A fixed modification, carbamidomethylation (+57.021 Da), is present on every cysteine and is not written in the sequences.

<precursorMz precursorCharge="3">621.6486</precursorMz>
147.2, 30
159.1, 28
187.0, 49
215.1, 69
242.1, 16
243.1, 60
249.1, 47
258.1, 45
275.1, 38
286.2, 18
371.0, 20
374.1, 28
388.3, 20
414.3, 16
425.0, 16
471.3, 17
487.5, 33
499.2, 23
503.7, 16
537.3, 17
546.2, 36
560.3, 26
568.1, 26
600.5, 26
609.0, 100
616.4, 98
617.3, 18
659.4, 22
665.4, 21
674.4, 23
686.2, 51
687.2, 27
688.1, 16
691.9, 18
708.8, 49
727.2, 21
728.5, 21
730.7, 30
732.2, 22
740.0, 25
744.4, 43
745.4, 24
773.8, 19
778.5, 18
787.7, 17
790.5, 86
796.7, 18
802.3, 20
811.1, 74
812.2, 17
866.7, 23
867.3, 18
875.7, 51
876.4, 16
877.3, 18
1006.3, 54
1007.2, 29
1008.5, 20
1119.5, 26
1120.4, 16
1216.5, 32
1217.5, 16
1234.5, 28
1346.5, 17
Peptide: IESYHFDNLQELVQK
Confidence in the match: 0.99
PTMs: none; Formula: C84H127N21O27; Calculated monoisotopic mass: 1861.9210 Da; Cleavages seen: 10 of 14; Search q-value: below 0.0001; Order taken from the database: S3-Y4, H5-N8
Marked peaks: 147.2: y1+, 275.1: y2+, 374.1: y3+, 487.5: y4+, 616.4: y5+, 744.4: y6+, 686.2: y11++, 811.1: y13++, 875.7: y14++, 243.1: b2+, 1006.3: b8+, 503.7: b8++, 1119.5: b9+, 560.3: b9++, 215.1: a2+, 1007.2: b8+ 13C, 1120.4: b9+ 13C

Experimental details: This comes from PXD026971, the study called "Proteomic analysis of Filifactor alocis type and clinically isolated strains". This sample is of Filifactor alocis origin. Experimental condition: material: cells; medium: fastidious anaerobe agar; time: 3 days; extract: tryptic digest (PreOmics iST). Cleaved with trypsin. How were the spectra acquired? On Orbitrap Fusion, using HCD. Fragment masses are of low resolution, good to about 0.5 m/z.